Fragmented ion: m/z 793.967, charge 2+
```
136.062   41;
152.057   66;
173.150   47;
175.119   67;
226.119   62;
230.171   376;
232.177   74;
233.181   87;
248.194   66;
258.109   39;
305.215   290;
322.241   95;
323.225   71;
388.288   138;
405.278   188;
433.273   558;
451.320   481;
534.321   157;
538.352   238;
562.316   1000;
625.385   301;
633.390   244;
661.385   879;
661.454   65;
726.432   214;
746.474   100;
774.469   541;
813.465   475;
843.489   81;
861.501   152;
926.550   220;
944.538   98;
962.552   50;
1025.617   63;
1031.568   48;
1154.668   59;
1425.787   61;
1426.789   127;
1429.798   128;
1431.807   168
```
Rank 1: [TMTpro]-QEVISTSSK[TMTpro]
Posterior probability: 99%
PTMs: a TMTpro tag on the N-terminus and a TMTpro tag on K9
Chemical formula: C56[13C]14H121N13[15N]4O23
Monoisotopic mass: 1585.9172 Da
Intensity explained: 78%
Bond coverage: 8 of 8
Protein match: Small ribosomal subunit protein RACK1 (Rack1, P68040)
Fragment matches: b2 562.32 | b3 661.39 | b1 433.27 | b4 774.47 | y1 451.32 | y5 813.47 | y3 625.39 | intact tag 305.22 | a3 633.39 | y2 538.35 | y6 926.55 | y4 726.43 | a1 405.28 | a2 534.32 | b5 861.50 | a4 746.47 | b6-H2O 944.54 | b5-H2O 843.49 | y7 1025.62 | y8 1154.67 | b6 962.55 | b7-H2O 1031.57

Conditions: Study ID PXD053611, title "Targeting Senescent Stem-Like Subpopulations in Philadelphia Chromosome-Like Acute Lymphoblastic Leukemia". The biological source of the sample is Mus musculus. Sample conditions: run type: fraction series; material: leukemia cells from xenograft; health: CRLF2-rearranged Ph-like B-cell acute lymphoblastic leukemia; treatment: ruxolitinib in vivo; extract: TiO2 phosphopeptide enrichment; mixed channels: ruxolitinib 0, 3, 7, 28, 56 days in two xenograft models; fraction: 17. The peptides result from digestion with trypsin. Tandem mass spectra were obtained on Q Exactive HF by means of HCD fragmentation.